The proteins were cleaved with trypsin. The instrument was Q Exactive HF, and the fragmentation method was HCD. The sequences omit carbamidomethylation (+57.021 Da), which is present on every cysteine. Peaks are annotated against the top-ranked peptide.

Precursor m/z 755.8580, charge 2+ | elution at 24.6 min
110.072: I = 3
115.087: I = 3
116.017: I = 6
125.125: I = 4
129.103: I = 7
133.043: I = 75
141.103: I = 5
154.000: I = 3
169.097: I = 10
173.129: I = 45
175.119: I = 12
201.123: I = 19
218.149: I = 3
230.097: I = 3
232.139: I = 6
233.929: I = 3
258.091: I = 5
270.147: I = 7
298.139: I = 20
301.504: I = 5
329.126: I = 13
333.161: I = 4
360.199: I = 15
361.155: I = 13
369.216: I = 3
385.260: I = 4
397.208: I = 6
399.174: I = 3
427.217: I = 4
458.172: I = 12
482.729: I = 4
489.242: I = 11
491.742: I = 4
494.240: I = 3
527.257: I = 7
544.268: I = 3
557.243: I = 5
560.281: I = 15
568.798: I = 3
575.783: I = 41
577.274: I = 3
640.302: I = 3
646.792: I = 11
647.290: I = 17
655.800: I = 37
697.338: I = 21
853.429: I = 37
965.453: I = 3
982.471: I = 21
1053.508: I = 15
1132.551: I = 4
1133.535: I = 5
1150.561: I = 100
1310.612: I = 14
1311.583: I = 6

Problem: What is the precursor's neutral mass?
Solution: Multiplying (m/z − 1.00728) by 2 gives a neutral mass of 1509.701 Da.

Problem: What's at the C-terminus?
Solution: Arginine, R.

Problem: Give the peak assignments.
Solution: 175.119: y1 +R | 232.139: y2 +G | 360.199: y3 +Q | 489.242: y4 +E | 560.281: y5 +A | 697.338: y6 +H | 853.429: y8 +VG | 427.217: y8^2+ | 982.471: y9 +E | 491.742: y9^2+ | 1053.508: y10 +A | 527.257: y10^2+ | 1150.561: y11 +P | 575.783: y11^2+ | 655.800: y12^2+ +C | 201.123: b2 +SI | 361.155: b3 +C | 965.453: y9-NH3 | 482.729: y9-H2O^2+ | 1132.551: y11-H2O | 1133.535: y11-NH3 | 646.792: y12-H2O^2+ | 647.290: y12-NH3^2+ | 173.129: a2 | 333.161: a3 | 141.103: internal PA-CO | 169.097: internal PA | 230.097: internal CP-CO | 258.091: internal CP | 298.139: internal PAE | 329.126: internal CPA | 397.208: internal PAEV | 458.172: internal CPAE | 110.072: H immonium | 133.043: C(cam) immonium

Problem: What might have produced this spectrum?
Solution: {"SICPAEVGHAEQGR": "high, 99%"}

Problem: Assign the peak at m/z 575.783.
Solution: m/z 575.783: y11^2+, the last 11 residues (PAEVGHAEQGR), charge 2+.

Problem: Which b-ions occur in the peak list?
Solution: b2 and b3.

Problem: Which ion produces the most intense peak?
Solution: The ion at m/z 1150.561 is y11, corresponding to the last 11 residues (PAEVGHAEQGR), charge 1+.

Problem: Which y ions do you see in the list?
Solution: y1, y2, y3, y4, y5, y6, y8, y9, y10, y11 and y12.